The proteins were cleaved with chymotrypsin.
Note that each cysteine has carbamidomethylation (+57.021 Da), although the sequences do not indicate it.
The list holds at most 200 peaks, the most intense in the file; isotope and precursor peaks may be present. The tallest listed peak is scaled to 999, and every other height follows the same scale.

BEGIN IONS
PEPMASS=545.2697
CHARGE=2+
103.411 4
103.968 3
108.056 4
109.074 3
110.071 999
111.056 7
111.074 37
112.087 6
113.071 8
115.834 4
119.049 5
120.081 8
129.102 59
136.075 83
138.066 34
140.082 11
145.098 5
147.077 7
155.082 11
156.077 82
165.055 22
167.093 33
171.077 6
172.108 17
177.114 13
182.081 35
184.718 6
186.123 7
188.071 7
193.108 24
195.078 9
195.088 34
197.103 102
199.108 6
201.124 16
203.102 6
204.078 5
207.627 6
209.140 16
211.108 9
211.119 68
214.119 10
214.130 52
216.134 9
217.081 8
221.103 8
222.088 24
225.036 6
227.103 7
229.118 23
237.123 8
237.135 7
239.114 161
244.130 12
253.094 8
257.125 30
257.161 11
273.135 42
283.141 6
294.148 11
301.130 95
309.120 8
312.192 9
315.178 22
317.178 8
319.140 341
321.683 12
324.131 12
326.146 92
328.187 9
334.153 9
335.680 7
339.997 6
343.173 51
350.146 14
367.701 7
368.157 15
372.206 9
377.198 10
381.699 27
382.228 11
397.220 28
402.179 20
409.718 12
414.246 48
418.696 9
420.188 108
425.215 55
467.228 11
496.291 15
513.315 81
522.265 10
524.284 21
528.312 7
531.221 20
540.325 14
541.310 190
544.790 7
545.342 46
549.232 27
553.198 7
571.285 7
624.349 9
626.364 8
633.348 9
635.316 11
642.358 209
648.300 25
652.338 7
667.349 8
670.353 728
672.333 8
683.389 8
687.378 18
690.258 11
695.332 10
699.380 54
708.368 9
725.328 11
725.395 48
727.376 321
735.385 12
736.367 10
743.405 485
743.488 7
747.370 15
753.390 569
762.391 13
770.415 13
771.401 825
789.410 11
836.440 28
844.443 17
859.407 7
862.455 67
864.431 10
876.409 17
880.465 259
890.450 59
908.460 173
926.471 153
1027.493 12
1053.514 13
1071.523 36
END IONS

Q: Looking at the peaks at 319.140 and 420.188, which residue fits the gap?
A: Observed 101.048, residue mass 101.048, matched to threonine (T).

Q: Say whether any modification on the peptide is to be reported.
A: None.

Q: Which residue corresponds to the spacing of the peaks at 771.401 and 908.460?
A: The match is histidine (H): gap 137.059, residue mass 137.059.

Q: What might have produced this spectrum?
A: GREVVETHY
Assignment confidence: 99%

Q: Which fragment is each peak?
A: y1 +Y = 182.081, y2 +H = 319.140, y3 +T = 420.188, y4 +E = 549.232, y5 +V = 648.300, y6 +V = 747.370, y7 +E = 876.409, b2 +GR = 214.130, b3 +E = 343.173, b5 +VV = 541.310, b6 +E = 670.353, b6++ = 335.680, b7 +T = 771.401, b8 +H = 908.460, y2-H2O = 301.130, y3-H2O = 402.179, y4-H2O = 531.221, b2-NH3 = 197.103, b3-NH3 = 326.146, b4-NH3 = 425.215, b5-NH3 = 524.284, b6-H2O = 652.338, b7-H2O = 753.390, b7-H2O++ = 377.198, b8-H2O = 890.450, a3 = 315.178, a5 = 513.315, a6 = 642.358, a7 = 743.405, a8 = 880.465, EV-CO internal = 201.124, EV-H2O internal = 211.108, TH-CO internal = 211.119, TH-H2O internal = 221.103, EV internal = 229.118, TH internal = 239.114, EVV internal = 328.187, ETH-H2O internal = 350.146, ETH internal = 368.157, VETH internal = 467.228, immonium H = 110.071, immonium R-NH3 = 112.087, immonium Y = 136.075, immonium H iso1 = 111.074

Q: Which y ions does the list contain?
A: y1, y2, y3, y4, y5, y6 and y7.

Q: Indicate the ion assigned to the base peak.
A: m/z 110.071 is labelled immonium H, which refers to the immonium ion of histidine.